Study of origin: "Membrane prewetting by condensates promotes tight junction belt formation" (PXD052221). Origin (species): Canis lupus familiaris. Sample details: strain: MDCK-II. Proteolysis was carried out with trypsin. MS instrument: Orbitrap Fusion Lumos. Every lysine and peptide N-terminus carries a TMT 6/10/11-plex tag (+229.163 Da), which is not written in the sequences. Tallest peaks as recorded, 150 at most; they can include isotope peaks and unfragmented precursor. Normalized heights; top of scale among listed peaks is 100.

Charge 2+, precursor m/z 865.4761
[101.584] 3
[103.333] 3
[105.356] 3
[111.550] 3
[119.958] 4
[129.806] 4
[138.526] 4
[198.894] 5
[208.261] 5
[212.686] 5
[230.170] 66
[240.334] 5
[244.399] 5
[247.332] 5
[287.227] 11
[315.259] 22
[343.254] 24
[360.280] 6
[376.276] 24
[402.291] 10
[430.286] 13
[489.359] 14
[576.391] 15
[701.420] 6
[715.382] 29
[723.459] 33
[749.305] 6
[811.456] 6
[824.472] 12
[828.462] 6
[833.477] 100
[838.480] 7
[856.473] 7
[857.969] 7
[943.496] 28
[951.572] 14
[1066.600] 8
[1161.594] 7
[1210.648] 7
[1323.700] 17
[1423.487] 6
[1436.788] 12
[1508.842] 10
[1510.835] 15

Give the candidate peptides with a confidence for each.
  ISM[+15.9949]SDLDFSLK - 99%

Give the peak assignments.
whole tag 230.17, a1 315.26, b1 343.25, y1 376.28, a2 402.29, b2 430.29, y2 489.36, y3 576.39, b5-CH4SO 715.38, y4 723.46, b6-CH4SO 828.46, precursor-CH4SO++ 833.48, y5 838.48, precursor-H2O++ 856.47, b7-CH4SO 943.50, y6 951.57, y7 1066.60, y10-CH4SO 1323.70

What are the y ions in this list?
y1, y2, y3, y4, y5, y6 and y7.

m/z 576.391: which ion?
The ion y3 accounts for m/z 576.391: the last 3 residues (SLK), charge 1+.

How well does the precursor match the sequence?
The theoretical value, m/z 865.4760, yields a relative error of +0.2 ppm.

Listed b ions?
b1 and b2.